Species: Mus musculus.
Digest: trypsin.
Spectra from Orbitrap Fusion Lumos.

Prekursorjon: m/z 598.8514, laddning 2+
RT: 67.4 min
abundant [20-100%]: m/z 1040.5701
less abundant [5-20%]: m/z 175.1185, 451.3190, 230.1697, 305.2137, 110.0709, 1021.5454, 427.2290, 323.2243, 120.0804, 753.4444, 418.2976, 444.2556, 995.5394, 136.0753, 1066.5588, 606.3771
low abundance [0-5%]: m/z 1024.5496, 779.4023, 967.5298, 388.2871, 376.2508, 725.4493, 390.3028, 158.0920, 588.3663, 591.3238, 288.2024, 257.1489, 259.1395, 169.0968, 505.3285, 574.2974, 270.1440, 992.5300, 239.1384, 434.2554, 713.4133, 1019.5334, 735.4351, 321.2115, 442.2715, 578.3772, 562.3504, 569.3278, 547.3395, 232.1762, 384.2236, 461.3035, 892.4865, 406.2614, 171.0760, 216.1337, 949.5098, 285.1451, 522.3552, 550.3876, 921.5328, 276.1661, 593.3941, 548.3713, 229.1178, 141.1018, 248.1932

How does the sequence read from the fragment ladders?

The precursor m/z of 598.8514 at charge 2+ translates to a neutral mass of 1195.688 Da.

y fragments, read from the C-terminus, starting with one water and one proton (19.018):
y1 175.1185: +156.1007 = R
y2 276.1661: +101.0476 = T
y4 444.2556: +168.0895 = a gap that fits A + P (order open)
y5 591.3238: +147.0682 = F
y7 779.4023: +188.0785 = a gap that fits G + M, or S + T (order open)
Remaining mass between the last y ion and MH+: 417.29 = L/I with the terminal +304.21

b series, N-terminal residue first, counted from a proton (1.007):
b1 418.2976: +417.2903 = L/I with the terminal +304.21
b2 505.3285: +87.0309 = S
b3 606.3771: +101.0486 = T
b4 753.4444: +147.0673 = F
b6 921.5328: +168.0884 = a gap that fits A + P (order open)
From the final b ion to the whole peptide (MH+ minus water): 257.15 = a gap that fits R + T (order open)

Combined: [TMTpro]-LSTF[168.0884]TR. These steps give only the mass of each gap. I and L are not distinguished.

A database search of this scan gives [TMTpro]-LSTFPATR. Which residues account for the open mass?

PA accounts for the 168.0884 gap (calc. 168.090).
Its calculated mass is 1195.689 Da, and the precursor gives 1195.688.

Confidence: 99%
Marked peaks:
Imm-F: 120.08
y1-NH3: 158.09
y1: 175.12
y2-NH3: 259.14
int PAT: 270.14
y2: 276.17
cleaved tag: 305.21
a1: 390.30
b1: 418.30
y4-NH3: 427.23
y4: 444.26
b2: 505.33
y5-NH3: 574.30
a3: 578.38
b3-H2O: 588.37
y5: 591.32
b3: 606.38
a4: 725.45
b4-H2O: 735.44
b4: 753.44
y7: 779.40
b6: 921.53